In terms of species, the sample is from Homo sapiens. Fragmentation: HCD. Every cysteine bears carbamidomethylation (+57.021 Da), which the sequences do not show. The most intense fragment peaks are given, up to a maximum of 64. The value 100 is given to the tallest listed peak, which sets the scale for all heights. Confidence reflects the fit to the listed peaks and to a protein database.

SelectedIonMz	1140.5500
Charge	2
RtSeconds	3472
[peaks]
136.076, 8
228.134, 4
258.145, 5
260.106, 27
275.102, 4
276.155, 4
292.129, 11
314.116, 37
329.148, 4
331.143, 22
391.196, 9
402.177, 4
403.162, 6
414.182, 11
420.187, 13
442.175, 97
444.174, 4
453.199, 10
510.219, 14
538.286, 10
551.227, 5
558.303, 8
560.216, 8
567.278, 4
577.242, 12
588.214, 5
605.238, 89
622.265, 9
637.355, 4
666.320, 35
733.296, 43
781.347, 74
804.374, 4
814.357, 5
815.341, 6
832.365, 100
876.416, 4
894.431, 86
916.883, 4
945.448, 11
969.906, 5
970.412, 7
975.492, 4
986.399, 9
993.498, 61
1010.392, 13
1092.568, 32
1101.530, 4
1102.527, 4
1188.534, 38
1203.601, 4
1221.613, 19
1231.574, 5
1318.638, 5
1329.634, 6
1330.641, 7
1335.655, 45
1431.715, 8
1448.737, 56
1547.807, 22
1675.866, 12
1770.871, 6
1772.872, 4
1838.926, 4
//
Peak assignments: 136.076 immonium Y; 228.134 int. QV; 260.106 int. MQ; 292.129 int. QY; 314.116 b3; 329.148 int. GPSS; 331.143 int. AMQ; 391.196 int. YQV; 414.182 a4; 420.187 int. QYQ; 442.175 b4; 453.199 y4; 510.219 y5; 551.227 int. MQYQ; 577.242 a5; 588.214 b5-NH3; 605.238 b5; 666.320 y6; 733.296 b6; 781.347 y7; 804.374 a7; 814.357 b7-H2O; 815.341 b7-NH3; 832.365 b7; 876.416 y8-H2O; 894.431 y8; 945.448 b8; 975.492 y9-H2O; 993.498 y9; 1092.568 y10; 1188.534 b10; 1203.601 y11-H2O; 1221.613 y11; 1318.638 y12-NH3; 1335.655 y12; 1431.715 y13-NH3; 1448.737 y13; 1547.807 y14; 1675.866 y15; 1770.871 b15; 1838.926 y16
First choice: [-17.0265]-QAMQYQVLNEVVIDRGPSSY, probability 99%
Modifications: cyclisation to pyroglutamate on the N-terminus
Theoretical neutral mass: 2279.0892 Da
Error: -1.7 ppm
Explained intensity: 89%
Taxon: Homo sapiens